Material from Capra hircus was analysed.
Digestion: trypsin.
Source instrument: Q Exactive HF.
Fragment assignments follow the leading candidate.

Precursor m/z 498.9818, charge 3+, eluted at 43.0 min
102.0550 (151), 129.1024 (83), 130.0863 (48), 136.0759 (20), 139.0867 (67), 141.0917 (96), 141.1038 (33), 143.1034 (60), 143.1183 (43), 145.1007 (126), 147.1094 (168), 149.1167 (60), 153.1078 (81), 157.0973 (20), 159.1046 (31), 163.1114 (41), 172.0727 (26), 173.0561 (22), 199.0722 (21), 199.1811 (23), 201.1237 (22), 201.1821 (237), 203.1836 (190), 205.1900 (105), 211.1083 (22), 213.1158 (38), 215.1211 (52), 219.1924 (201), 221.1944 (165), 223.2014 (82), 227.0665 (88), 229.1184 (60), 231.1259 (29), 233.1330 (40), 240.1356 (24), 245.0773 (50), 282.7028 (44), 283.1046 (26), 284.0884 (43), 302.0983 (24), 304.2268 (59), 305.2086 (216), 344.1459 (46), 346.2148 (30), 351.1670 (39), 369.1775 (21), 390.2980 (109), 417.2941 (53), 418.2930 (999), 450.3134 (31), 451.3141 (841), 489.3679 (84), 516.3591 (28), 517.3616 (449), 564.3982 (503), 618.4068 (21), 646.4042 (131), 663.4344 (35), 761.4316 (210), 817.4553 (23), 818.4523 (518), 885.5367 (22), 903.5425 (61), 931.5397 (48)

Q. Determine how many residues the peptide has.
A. It contains 8 residues.

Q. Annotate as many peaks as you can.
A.
y1 +K[iTRAQ8plex] 451.3141
y2 +L 564.3982
y2++ 282.7028
b1 +[iTRAQ8plex]-L 418.2930
b2 +V 517.3616
b3 +E 646.4042
b4 +D 761.4316
b5 +G 818.4523
b6 +I 931.5397
a1 390.2980
a2 489.3679
a3 618.4068
a6 903.5425
DG internal 173.0561
VE-CO internal 201.1237
VE-H2O internal 211.1083
ED-H2O internal 227.0665
VE internal 229.1184
ED internal 245.0773
EDG-H2O internal 284.0884
EDG internal 302.0983
VED internal 344.1459
E immonium 102.0550
intact tag 305.2086

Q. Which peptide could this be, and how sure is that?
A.
- [iTRAQ8plex]-LVEDGILK[iTRAQ8plex] (0.99)

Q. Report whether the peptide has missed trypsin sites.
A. The peptide contains none.